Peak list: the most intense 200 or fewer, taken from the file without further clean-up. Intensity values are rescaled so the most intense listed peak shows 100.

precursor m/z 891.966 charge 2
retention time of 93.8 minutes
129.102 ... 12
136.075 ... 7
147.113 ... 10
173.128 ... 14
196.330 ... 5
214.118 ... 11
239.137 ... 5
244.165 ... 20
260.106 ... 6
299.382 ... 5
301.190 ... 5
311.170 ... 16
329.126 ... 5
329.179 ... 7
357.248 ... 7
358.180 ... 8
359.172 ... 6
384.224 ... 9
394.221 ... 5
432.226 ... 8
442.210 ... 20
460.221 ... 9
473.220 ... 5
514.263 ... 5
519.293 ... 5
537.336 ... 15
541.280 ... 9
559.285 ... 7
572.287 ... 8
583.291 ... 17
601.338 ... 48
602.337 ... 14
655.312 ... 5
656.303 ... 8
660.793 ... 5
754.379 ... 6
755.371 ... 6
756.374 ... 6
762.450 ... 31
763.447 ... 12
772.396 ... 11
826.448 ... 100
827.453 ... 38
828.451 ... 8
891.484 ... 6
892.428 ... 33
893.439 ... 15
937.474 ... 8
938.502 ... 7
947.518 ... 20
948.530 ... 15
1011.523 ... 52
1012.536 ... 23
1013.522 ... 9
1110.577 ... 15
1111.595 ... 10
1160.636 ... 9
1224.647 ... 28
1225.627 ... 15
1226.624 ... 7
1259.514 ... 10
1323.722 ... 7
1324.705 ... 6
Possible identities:
- SIAGMVNVGQPGAPM(ox)LPK (99%)
Theoretical neutral mass: 1781.9168 Da | Explained intensity: 71% | Bond coverage: 11 of 17 | Taxon: Bacillus atrophaeus | Neutral mass: 1781.917 Da
Fragment annotation:
826.448 → y8
1011.523 → y10
601.338 → y5
827.453 → y8 isotope
762.450 → y8-64
1224.647 → y12
244.165 → y2
442.210 → b5-18
583.291 → internal PGAPM(ox)L
311.170 → b4-18
1110.577 → y11
537.336 → y5-64
602.337 → y5 isotope
173.128 → a2
763.447 → y8-64 isotope
129.102 → y1-18
772.396 → b8
214.118 → internal VN
147.113 → y1
460.221 → b5
1160.636 → y12-64
541.280 → b6-18
358.180 → internal PM(ox)L
432.226 → a5
828.451 → y8 2nd isotope
656.303 → b7-17
937.474 → y9-17
1323.722 → y13
329.179 → b4
357.248 → y3
559.285 → b6
260.106 → internal AGM
756.374 → y15^2+
359.172 → internal AGMV
754.379 → b8-18
755.371 → b8-17
655.312 → b7-18

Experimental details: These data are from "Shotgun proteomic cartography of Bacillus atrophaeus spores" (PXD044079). Sample: Bacillus atrophaeus ATCC 9372. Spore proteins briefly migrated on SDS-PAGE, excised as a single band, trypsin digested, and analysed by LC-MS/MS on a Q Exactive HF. Recorded for this sample: strain: ATCC 9372; material: spores; extract: SDS-PAGE single band, trypsin digest. Proteolysis was carried out with trypsin. Analysis was carried out on Q Exactive HF.